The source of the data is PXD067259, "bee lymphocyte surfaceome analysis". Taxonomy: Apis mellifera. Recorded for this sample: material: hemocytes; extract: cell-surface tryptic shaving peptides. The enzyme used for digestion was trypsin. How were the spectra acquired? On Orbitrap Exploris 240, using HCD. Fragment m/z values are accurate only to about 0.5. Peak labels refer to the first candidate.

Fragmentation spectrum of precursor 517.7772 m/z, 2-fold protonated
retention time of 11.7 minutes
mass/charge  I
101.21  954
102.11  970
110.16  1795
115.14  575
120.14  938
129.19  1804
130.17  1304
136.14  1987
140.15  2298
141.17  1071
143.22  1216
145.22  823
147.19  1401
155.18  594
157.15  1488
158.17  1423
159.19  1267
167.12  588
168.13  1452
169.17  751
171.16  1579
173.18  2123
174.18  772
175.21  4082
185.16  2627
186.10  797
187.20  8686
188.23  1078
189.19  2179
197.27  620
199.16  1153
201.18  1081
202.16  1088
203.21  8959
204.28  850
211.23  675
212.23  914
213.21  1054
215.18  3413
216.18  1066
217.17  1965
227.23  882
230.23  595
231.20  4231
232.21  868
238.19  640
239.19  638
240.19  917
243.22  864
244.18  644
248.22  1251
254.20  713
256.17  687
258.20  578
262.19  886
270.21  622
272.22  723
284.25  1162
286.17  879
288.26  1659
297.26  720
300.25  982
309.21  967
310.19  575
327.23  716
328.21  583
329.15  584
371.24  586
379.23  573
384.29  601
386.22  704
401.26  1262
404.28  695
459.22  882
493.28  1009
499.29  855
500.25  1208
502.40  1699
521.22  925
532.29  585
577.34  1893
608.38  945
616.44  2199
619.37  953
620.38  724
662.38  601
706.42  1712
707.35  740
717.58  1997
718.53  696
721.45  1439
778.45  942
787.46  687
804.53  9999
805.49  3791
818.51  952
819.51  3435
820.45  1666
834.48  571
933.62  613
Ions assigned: 175.21 -> y1 +R, 288.26 -> y2 +L, 502.40 -> y4 +TI, 616.44 -> y5 +N, 717.58 -> y6 +T, 804.53 -> y7 +S, 933.62 -> y8 +E, 231.20 -> b2 +TE, 157.15 -> y1-H2O, 270.21 -> y2-H2O, 384.29 -> y3-NH3, 787.46 -> y7-NH3, 213.21 -> b2-H2O, 203.21 -> a2, 401.26 -> y3 or b4-H2O, 718.53 -> y6 isotope, 805.49 -> y7 isotope
Candidate peptides: {"TESTNTILR": "99%"}
Mods: none
Calculated monoisotopic mass: 1033.5404 Da
Bonds covered: 7 of 8
Source protein: receptor protein-tyrosine kinase (LOC413303, A0A7M7MLE0)
Protein positions: 382-390
Protein's organism: Apis mellifera